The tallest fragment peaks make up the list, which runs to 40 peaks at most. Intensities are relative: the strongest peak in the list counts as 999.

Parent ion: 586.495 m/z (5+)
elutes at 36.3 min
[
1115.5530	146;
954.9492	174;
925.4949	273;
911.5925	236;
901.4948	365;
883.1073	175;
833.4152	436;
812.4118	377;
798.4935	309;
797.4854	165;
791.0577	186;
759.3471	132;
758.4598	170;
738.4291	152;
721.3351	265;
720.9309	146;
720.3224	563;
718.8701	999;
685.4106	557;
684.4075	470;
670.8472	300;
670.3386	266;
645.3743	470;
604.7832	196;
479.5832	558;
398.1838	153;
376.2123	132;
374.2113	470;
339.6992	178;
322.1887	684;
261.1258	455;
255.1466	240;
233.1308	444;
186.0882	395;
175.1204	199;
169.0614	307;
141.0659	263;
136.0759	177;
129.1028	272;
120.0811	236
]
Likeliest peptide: ANPYIFWKEEDVPGGFERDIKDFR
Assignment confidence: 90%
Modified residues: none
Molecular formula: C136H194N34O39
Cleavages seen: 7 of 23
Neutral mass: 2927.439 Da
Order taken from the database: A1-N2, P3-K8, E9-V12, G14-D19, I20-D22
Peaks accounted for: 175.1204 (y1) | 322.1887 (y2) | 339.6992 (y5++) | 670.3386 (y11++) | 718.8701 (y12++) | 479.5832 (y12+++) | 954.9492 (y16++) | 186.0882 (b2) | 169.0614 (b2-NH3) | 255.1466 (a3) | 374.2113 (int(PYI)) | 120.0811 (Imm-F) | 136.0759 (Imm-Y)

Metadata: The sample material stems from Desulfofundulus sp. TPOSR. Experimental condition: strain: TPOSR (DSM 110707); genome: GCF_011393055.1; material: cells; treatment: lactate (20 mM) as electron donor; time: mid-exponential phase. Digest: trypsin. The peptide ions were fragmented by HCD; the mass spectrometer was Orbitrap Exploris 480.